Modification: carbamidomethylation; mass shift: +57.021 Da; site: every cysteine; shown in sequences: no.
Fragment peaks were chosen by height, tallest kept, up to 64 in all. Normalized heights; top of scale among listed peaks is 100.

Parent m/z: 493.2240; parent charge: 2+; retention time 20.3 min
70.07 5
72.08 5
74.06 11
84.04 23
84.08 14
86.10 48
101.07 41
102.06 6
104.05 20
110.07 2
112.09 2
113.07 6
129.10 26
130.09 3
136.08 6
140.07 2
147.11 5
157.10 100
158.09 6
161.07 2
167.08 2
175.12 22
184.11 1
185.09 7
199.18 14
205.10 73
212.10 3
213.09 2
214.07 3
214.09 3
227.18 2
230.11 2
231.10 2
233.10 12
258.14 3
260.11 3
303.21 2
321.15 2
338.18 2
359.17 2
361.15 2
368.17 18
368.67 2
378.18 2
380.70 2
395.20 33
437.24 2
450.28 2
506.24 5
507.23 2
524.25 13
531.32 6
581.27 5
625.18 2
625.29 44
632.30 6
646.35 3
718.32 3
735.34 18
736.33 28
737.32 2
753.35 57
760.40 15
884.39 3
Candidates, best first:
* TMQTEGYR [99%]
PTMs: none
Molecular formula: C40H64N12O15S
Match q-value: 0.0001
Protein: Uncharacterized protein (DPMN_026955, A0A9D4LS11)
Protein positions: 8-15
Species: Dreissena polymorpha
Matched peaks: a2 at 205.10; y6 at 753.35; y5 at 625.29; imm. Q at 101.07; y3 at 395.20; y6-NH3 at 736.33; imm. E-H2O at 84.04; y1 at 175.12; imm. M at 104.05; y6-H2O++ at 368.17; y6-H2O at 735.34; y4 at 524.25; b2 at 233.10; a1 at 74.06; y1-NH3 at 158.09; imm. Y at 136.08; imm. E at 102.06; y4-H2O at 506.24; int(MQ) at 260.11; int(QT-H2O) at 212.10; y7 at 884.39; int(TE-H2O) at 213.09; y2-NH3 at 321.15; b3 at 361.15; int(QT) at 230.11; y6-NH3++ at 368.67; y3-NH3 at 378.18; imm. R-NH3 at 112.09; y2 at 338.18; int(TE) at 231.10

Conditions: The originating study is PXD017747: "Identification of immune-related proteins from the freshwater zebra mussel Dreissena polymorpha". Derived from Dreissena polymorpha. Digest: trypsin. Recorded on Q Exactive HF.